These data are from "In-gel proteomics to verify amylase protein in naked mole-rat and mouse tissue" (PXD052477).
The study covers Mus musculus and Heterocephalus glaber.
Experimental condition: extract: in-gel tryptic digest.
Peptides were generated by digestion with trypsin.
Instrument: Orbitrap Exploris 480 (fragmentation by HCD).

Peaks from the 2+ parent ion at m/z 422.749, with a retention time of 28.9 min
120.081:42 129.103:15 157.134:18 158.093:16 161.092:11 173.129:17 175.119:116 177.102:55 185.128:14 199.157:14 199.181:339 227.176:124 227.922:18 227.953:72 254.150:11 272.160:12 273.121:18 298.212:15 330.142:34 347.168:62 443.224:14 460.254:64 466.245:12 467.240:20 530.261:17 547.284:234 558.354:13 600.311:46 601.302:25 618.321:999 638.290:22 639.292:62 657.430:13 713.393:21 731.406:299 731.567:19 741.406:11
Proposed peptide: ILASLGDR
Confidence: 0.99
Close rivals: none in contention
Calculated mass: 843.4814 Da
Bond coverage: 6 of 7
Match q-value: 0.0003
Observed mass: 843.483 Da
Marked peaks: 157.134 [internal LA-CO], 158.093 [y1-NH3], 175.119 [y1], 185.128 [internal LA], 199.181 [a2], 227.176 [b2], 254.150 [internal LAS-H2O], 272.160 [internal LAS], 273.121 [y2-NH3], 298.212 [b3], 330.142 [y3-NH3], 347.168 [y3], 443.224 [y4-NH3], 460.254 [y4], 530.261 [y5-NH3], 547.284 [y5], 600.311 [y6-H2O], 618.321 [y6], 713.393 [y7-H2O], 731.406 [y7]